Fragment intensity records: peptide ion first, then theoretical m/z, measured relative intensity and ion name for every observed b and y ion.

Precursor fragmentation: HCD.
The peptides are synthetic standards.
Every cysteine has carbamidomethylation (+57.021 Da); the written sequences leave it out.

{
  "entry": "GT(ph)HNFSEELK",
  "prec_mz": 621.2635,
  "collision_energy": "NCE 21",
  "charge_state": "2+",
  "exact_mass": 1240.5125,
  "ms2": [[502.246, 100, "y8^2"], [866.425, 77, "y7"], [260.197, 67, "y2"], [752.383, 30, "y6"], [982.330, 29, "b8"], [605.314, 28, "y5"], [147.113, 24, "y1"], [1095.414, 18, "b9"], [389.239, 17, "y3"], [637.213, 13, "b5"], [490.145, 10, "b4"], [853.288, 10, "b7"], [376.102, 9, "b3"], [518.282, 8, "y4"], [1003.484, 5, "y8"]]
}

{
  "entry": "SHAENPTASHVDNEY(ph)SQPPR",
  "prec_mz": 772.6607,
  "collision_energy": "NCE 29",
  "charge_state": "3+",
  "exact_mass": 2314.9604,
  "ms2": [[1046.442, 100, "y18^2"], [225.098, 96, "b2"], [889.381, 52, "y15^2"], [1185.457, 37, "y9"], [296.135, 29, "b3"], [369.224, 27, "y3"], [946.402, 27, "y16^2"], [516.728, 24, "b10^2"], [539.221, 20, "b5"], [425.178, 19, "b4"], [1010.923, 19, "y17^2"], [1284.526, 16, "y10"], [566.263, 15, "b11^2"], [623.776, 14, "b12^2"], [1070.430, 12, "y8"], [711.296, 11, "y11^2"], [754.812, 9, "y12^2"], [827.345, 8, "y6"], [745.319, 5, "b14^2"], [840.854, 5, "y14^2"], [584.315, 4, "y5"], [895.390, 4, "b9"], [974.379, 4, "b17^2"], [680.797, 3, "b13^2"], [790.331, 3, "y13^2"]]
}

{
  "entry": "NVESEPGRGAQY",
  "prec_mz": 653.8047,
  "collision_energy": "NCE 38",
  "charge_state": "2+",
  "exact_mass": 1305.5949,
  "ms2": [[748.374, 100, "y7"], [1093.491, 45, "y10"], [964.448, 38, "y9"], [214.119, 34, "b2"], [343.161, 11, "b3"], [877.416, 9, "y8"], [182.081, 5, "y1"], [651.321, 4, "y6"], [374.690, 3, "y7^2"], [310.140, 2, "y2"], [430.193, 2, "b4"], [594.299, 2, "y5"], [656.289, 2, "b6"]]
}

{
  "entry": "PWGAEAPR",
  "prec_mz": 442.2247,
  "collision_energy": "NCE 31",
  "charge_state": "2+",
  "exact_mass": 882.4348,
  "ms2": [[600.310, 100, "y6"], [786.389, 61, "y7"], [343.209, 14, "y3"], [284.139, 13, "b2"], [543.289, 7, "y5"], [472.251, 6, "y4"], [272.172, 5, "y2"], [175.119, 3, "y1"], [341.161, 3, "b3"], [412.198, 1, "b4"]]
}

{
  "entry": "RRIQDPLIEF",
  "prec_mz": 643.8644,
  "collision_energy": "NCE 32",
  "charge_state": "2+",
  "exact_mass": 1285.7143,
  "ms2": [[669.379, 100, "b5"], [335.193, 92, "b5^2"], [618.350, 46, "y5"], [561.325, 35, "b9^2"], [440.262, 31, "b7^2"], [496.804, 22, "b8^2"], [166.086, 9, "y1"], [408.213, 7, "y3"], [295.129, 6, "y2"], [383.720, 5, "b6^2"], [554.352, 5, "b4"], [879.516, 4, "b7"], [313.210, 3, "b2"], [992.600, 2, "b8"]]
}

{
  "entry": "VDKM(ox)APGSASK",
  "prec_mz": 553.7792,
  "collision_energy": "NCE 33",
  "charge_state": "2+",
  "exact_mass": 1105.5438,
  "ms2": [[546.288, 100, "y6"], [617.325, 73, "y7"], [446.731, 70, "y9^2"], [764.361, 52, "y8"], [504.245, 51, "y10^2"], [234.145, 26, "y2"], [147.113, 16, "y1"], [343.198, 13, "b3"], [561.270, 11, "b5"], [449.235, 10, "y5"], [892.456, 10, "y9"], [305.182, 9, "y3"], [1007.483, 8, "y10"], [215.103, 6, "b2"], [392.214, 6, "y4"], [490.233, 5, "b4"], [802.376, 3, "b8"]]
}

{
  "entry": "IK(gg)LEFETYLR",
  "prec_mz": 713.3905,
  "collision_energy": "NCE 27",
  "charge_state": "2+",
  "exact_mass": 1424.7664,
  "ms2": [[1070.552, 100, "y8"], [957.468, 36, "y7"], [656.848, 30, "y9^2"], [356.229, 25, "b2"], [828.425, 22, "y6"], [469.313, 10, "b3"], [681.357, 10, "y5"], [552.314, 7, "y4"], [175.119, 6, "y1"], [1312.690, 4, "y9"], [288.203, 3, "y2"], [598.356, 3, "b4"], [1138.578, 3, "b8"], [451.266, 2, "y3"], [874.467, 2, "b6"]]
}

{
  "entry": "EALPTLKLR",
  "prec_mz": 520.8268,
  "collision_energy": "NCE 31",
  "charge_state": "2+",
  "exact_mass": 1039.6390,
  "ms2": [[727.482, 100, "y6"], [364.245, 59, "y6^2"], [201.087, 34, "b2"], [630.430, 13, "y5"], [420.787, 12, "y7^2"], [529.382, 8, "y4"], [840.567, 6, "y7"], [416.298, 5, "y3"], [175.119, 4, "y1"], [314.171, 4, "b3"], [288.203, 2, "y2"], [315.719, 2, "y5^2"], [456.305, 2, "y8^2"]]
}

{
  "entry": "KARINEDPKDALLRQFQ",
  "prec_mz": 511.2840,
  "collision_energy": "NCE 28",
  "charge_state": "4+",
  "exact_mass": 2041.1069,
  "ms2": [[414.222, 100, "b7^2"], [608.346, 72, "y10^2"], [632.687, 29, "b16^3"], [147.076, 23, "y1"], [691.389, 16, "y5"], [578.305, 15, "y4"], [583.664, 11, "b15^3"], [827.437, 11, "b7"], [638.678, 8, "y16^3"], [676.370, 8, "b12^2"], [495.772, 7, "y8^2"], [584.309, 7, "b10^2"], [804.473, 7, "y6"], [294.145, 5, "y2"], [413.554, 5, "b11^3"], [451.249, 5, "b12^3"], [526.796, 5, "b9^2"], [540.978, 5, "b14^3"], [619.828, 5, "b11^2"], [990.537, 5, "y8"], [389.875, 4, "b10^3"], [559.819, 4, "y9^2"], [875.510, 4, "y7"], [351.533, 3, "b9^3"], [438.259, 3, "y7^2"], [462.749, 3, "b8^2"]]
}

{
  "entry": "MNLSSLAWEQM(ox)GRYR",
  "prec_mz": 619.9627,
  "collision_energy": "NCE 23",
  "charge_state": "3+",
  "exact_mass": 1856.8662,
  "ms2": [[750.357, 100, "y12^2"], [806.899, 91, "y13^2"], [863.920, 54, "y14^2"], [706.841, 53, "y11^2"], [246.091, 51, "b2"], [606.783, 24, "y9^2"], [359.175, 15, "b3"], [663.325, 15, "y10^2"], [571.264, 12, "y8^2"], [446.207, 3, "b4"], [478.224, 3, "y7^2"], [413.703, 1, "y6^2"]]
}